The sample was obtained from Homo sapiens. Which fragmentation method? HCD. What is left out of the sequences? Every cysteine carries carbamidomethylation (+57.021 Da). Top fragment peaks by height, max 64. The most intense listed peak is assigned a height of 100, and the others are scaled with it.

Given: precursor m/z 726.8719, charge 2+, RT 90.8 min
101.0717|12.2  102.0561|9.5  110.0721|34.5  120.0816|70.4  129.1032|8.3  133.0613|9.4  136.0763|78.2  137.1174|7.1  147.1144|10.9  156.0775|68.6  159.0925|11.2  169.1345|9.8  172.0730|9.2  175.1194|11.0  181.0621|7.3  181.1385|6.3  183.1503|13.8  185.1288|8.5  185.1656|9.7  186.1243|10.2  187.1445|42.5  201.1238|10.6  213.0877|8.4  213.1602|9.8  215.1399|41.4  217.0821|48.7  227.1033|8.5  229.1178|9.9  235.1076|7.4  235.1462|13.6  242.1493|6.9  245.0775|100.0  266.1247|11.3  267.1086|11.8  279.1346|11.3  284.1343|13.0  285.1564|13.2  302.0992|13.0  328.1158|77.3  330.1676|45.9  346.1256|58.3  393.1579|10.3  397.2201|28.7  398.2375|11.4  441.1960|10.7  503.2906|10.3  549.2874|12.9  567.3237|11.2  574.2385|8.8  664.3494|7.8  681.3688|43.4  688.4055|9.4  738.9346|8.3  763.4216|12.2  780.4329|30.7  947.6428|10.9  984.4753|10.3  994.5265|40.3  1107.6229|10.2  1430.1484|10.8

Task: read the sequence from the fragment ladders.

Precursor (2+) at m/z 726.8719: neutral mass 1451.729 Da.

The y series is read from the C-terminus and starts from water plus a proton (19.018):
y1 156.0775: +137.0597 = H
y2 284.1343: +128.0568 = Q
y3 397.2201: +113.0858 = L/I
y5 567.3237: +170.1036 = possibly A + V, or G + L/I (order not shown)
y6 681.3688: +114.0451 = N
y7 780.4329: +99.0641 = V
y9 994.5265: +214.0936 = possibly D + V (order not shown)
y10 1107.6229: +113.0964 = L/I
MH+ exceeds the last y ion by 345.11, corresponding to a gap, left open

With a proton (1.007) as the starting point, the b ladder from the N-terminus reads:
b2 245.0775: +244.0702 = possibly D + E, or M(+15.99) + P (order not shown)
b3 346.1256: +101.0481 = T
b5 574.2385: +228.1129 = possibly D + L/I, or E + V, or M + P (order not shown)

From b 574.2385, y 994.5265 and the neutral mass: 115.02 = D
From b 574.2385, y 780.4329 and the neutral mass: 99.07 = V

Sequence with mass gaps: <gap 244.0702>TLDVVN<gap 170.1036>LQH. L stands for leucine or isoleucine, which have the same mass.

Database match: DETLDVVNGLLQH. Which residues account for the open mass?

- DE: calculated 244.070, observed 244.0702
- GL: calculated 170.106, observed 170.1036
Whole peptide: calculated 1451.726 Da, measured 1451.729.

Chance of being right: 99%
Assigned peaks: Imm-Q at 101.07, Imm-E at 102.06, Imm-H at 110.07, y1 at 156.08, internal NG at 172.07, internal TL-CO at 187.14, internal LD-CO at 201.12, internal TL at 215.14, a2 at 217.08, internal LD at 229.12, internal LQ at 242.15, b2 at 245.08, y2-H2O at 266.12, y2-NH3 at 267.11, y2 at 284.13, internal NGL at 285.16, b3-H2O at 328.12, internal TLD at 330.17, b3 at 346.13, y3 at 397.22, internal NGLL at 398.24, b4-H2O at 441.20, y5 at 567.32, b5 at 574.24, y6-NH3 at 664.35, y6 at 681.37, y7-NH3 at 763.42, y7 at 780.43, y9 at 994.53, y10 at 1107.62